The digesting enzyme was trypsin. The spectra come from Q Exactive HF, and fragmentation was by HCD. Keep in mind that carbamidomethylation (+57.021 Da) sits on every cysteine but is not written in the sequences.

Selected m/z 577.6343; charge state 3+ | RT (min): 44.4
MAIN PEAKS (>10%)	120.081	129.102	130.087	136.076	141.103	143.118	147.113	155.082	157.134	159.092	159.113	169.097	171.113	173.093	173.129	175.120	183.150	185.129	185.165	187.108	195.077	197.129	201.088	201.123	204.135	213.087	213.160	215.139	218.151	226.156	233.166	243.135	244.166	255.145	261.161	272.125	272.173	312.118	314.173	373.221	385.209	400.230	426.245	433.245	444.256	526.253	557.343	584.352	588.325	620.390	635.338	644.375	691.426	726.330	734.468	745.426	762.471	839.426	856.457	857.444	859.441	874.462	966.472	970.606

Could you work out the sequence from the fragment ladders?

The uncharged mass of the precursor at m/z 577.6343 (3+) is 1729.881 Da.

y fragments, read from the C-terminus, starting with one water and one proton (19.018):
y1 175.120: +156.102 = R
y2 272.173: +97.053 = P
y3 373.221: +101.048 = T
y4 444.256: +71.035 = A
y5 557.343: +113.087 = L/I
y6 644.375: +87.032 = S
y7 745.426: +101.051 = T
y8 874.462: +129.036 = E
The gap from the last y ion to the whole peptide (MH+) is 856.43, which corresponds to an open gap

Start at 1.007 (a proton) and follow the b series from the N-terminus:
b2 185.129: +184.122 = a gap, perhaps A + L/I
b3 314.173: +129.044 = E
b4 385.209: +71.036 = A

Between the cleavages of b 385.209 and y 874.462, by the precursor mass: 472.22 = an open gap

Reading, N- to C-terminus: {184.122}EA{472.22}ETSLATPR (unresolved stretches are given as masses). I and L are not distinguished.

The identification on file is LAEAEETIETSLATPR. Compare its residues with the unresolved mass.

LA accounts for the 184.122 gap (calc. 184.121).
EETI accounts for the 472.22 gap (calc. 472.217).
The peptide's calculated mass is 1729.873 Da.

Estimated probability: 0.99
Peak annotations: a2 (157.134), y1 (175.120), b2 (185.129), y2-NH3 (255.145), internal AEA (272.125), y2 (272.173), b3 (314.173), y3 (373.221), b4 (385.209), y4-H2O (426.245), y4 (444.256), y5 (557.343), y6 (644.375), b7-H2O (726.330), y7 (745.426), b8-H2O (839.426), y8-H2O (856.457), y8-NH3 (857.444), y8 (874.462)